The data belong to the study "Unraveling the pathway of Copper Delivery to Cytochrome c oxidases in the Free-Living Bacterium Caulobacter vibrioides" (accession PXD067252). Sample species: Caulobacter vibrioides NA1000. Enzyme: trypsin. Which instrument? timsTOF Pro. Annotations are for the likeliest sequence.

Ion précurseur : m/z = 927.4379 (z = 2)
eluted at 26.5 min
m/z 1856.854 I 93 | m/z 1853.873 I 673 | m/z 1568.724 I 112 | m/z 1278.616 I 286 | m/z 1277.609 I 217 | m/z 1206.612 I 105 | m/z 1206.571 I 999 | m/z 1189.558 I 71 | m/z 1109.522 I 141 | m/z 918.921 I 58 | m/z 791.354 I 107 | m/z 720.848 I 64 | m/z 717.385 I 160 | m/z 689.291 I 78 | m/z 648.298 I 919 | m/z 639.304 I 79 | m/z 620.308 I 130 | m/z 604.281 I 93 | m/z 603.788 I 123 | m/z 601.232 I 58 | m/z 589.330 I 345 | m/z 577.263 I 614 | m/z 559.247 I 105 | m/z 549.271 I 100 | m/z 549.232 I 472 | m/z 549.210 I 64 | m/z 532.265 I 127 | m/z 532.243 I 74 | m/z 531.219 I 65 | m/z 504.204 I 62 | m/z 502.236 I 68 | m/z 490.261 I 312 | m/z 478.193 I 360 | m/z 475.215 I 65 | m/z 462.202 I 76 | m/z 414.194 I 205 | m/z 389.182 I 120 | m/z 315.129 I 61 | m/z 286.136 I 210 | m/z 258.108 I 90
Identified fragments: 490.261: y5, 589.330: y6, 717.385: y7, 1109.522: y10, 1206.571: y11, 603.788: y11^2, 1277.609: y12, 639.304: y12^2, 720.848: y13^2, 1568.724: y15, 286.136: b3, 414.194: b5, 577.263: b6, 648.298: b7, 1189.558: y11-NH3, 559.247: b6-H2O, 918.921: parent-NH3^2, 389.182: internal-GYAP, 1278.616: y12 M+1
Leading candidate: AVDAGYAPNDYQVGQTGK
Probability: 90%
PTMs: none
Protein: Electron transfer flavoprotein subunit alpha (CCNA_00763, A0A0H3C7R1)
Precursor neutral mass: 1852.861 Da